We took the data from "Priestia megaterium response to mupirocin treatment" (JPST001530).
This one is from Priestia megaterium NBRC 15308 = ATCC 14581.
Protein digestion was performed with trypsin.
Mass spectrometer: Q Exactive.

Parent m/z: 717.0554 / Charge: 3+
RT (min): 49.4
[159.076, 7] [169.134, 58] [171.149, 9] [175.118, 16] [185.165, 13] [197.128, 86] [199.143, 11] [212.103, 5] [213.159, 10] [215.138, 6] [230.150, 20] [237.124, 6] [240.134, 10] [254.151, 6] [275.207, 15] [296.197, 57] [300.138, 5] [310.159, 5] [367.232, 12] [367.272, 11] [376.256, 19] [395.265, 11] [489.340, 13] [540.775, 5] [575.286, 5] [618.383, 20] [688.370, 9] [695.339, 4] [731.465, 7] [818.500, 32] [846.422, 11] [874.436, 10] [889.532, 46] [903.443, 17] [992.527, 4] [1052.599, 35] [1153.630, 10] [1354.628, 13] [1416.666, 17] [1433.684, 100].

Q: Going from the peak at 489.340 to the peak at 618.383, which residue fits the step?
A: For a gap of 129.043, the match is glutamate (E), with residue mass 129.043.

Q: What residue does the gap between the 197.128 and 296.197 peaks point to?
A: A difference of 99.069 is observed; it matches valine (V), residue mass 99.068.

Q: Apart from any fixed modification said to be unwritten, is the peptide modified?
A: No modifications to list.

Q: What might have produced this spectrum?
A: VPVVAGTGSNNTYASIELTKK (confidence 0.99)

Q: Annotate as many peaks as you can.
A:
- internal-GT, 159.08
- a2, 169.13
- internal-VV-CO, 171.15
- b2, 197.13
- internal-VV, 199.14
- internal-LT, 215.14
- internal-TK, 230.15
- y2, 275.21
- b3, 296.20
- internal-PVVA, 367.23
- a4, 367.27
- y3, 376.26
- b4, 395.27
- y4, 489.34
- y5, 618.38
- y6, 731.47
- y7, 818.50
- y8, 889.53
- y9, 1052.60

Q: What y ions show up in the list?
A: y2, y3, y4, y5, y6, y7, y8 and y9.

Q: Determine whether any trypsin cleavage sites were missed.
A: 1 found, after K20.

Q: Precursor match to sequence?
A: Error +0.8 ppm vs. calculated m/z 717.0548.